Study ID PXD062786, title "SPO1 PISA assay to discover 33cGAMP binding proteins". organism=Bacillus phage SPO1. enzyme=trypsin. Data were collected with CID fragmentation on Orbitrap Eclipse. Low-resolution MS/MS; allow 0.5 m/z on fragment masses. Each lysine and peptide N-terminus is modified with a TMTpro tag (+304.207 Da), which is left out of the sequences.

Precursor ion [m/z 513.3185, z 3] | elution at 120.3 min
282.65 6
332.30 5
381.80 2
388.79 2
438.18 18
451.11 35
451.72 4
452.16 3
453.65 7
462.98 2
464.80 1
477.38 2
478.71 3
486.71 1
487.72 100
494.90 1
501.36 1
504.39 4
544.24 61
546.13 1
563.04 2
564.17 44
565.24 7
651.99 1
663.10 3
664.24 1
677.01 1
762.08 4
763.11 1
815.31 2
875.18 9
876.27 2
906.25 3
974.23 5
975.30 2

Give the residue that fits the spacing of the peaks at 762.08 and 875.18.
Difference 113.10, in line with leucine or isoleucine (L/I) (residue mass 113.08).

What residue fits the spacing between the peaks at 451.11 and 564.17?
Subtraction gives 113.06, which matches the residue mass of leucine or isoleucine (L/I) (113.08).

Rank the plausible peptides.
ENVDLVIK
Match confidence: 99%
Runners-up: none

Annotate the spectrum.
- y2++, 282.65
- b5++, 438.18
- y1+, 451.11
- b6-H2O++, 478.71
- b6++, 487.72
- b7++, 544.24
- y2+, 564.17
- y2+ iso1, 565.24
- y3+, 663.10
- y3+ iso1, 664.24
- b4+, 762.08
- b4+ iso1, 763.11
- b5+, 875.18
- b5+ iso1, 876.27
- b6+, 974.23
- b6+ iso1, 975.30

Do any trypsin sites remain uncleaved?
None.